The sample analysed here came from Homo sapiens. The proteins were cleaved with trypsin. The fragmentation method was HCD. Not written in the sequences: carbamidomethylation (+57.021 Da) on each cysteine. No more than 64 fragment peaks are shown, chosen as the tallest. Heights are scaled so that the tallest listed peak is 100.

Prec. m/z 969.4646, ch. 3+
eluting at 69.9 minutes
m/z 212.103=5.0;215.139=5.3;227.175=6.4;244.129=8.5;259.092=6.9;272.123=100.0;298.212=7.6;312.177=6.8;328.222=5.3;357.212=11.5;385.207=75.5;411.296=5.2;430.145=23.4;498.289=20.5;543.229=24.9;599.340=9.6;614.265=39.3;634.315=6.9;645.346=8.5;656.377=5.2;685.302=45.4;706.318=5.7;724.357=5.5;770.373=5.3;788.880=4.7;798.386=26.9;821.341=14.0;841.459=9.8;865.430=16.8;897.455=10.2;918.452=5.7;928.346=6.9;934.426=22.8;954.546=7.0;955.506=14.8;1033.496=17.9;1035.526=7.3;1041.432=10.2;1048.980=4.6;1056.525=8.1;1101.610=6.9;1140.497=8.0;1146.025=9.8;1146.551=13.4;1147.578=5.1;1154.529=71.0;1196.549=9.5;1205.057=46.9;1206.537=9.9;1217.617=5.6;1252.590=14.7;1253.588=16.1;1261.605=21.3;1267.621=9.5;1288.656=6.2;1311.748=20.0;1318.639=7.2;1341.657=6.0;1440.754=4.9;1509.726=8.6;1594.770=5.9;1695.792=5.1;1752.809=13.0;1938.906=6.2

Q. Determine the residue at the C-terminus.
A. Arginine, i.e. R.

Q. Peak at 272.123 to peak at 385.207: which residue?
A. The gap amounts to 113.084; the matching residue is leucine or isoleucine (L/I) at residue mass 113.084.

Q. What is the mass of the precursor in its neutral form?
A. (m/z − 1.00728) × 3 = 2905.372 Da.

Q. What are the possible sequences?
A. (carb)-EVIITPNSAWGGEGSLGCGIGYGYLHR
Chance of being right: 99%
Alternative assignments: n/a

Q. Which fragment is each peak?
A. 212.103 = PN internal, 215.139 = IT internal, 227.175 = II internal, 244.129 = a2, 272.123 = b2, 312.177 = y2, 328.222 = IIT internal, 357.212 = a3, 385.207 = b3, 498.289 = b4, 599.340 = b5, 645.346 = y5, 865.430 = y7, 897.455 = b8, 1035.526 = y9, 1048.980 = y20++, 1146.025 = y22-NH3++, 1154.529 = y22++, 1196.549 = y23-NH3++, 1205.057 = y23++, 1252.590 = y11, 1253.588 = y11 isotope, 1261.605 = y24++, 1509.726 = y14, 1695.792 = y16, 1752.809 = y17, 1938.906 = y18

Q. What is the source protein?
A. Golgi reassembly-stacking protein 2 (GORASP2, Q9H8Y8), residues 175 to 201.

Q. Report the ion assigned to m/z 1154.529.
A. The annotation at m/z 1154.529 is y22++, which stands for the last 22 residues (PNSAWGGEGSLGCGIGYGYLHR), charge 2+.

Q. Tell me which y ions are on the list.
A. y2, y5, y7, y9, y11, y14, y16, y17, y18, y20, y22, y23 and y24.

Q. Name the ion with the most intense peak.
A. For m/z 272.123, the assignment is b2: the first 2 residues (EV), charge 1+.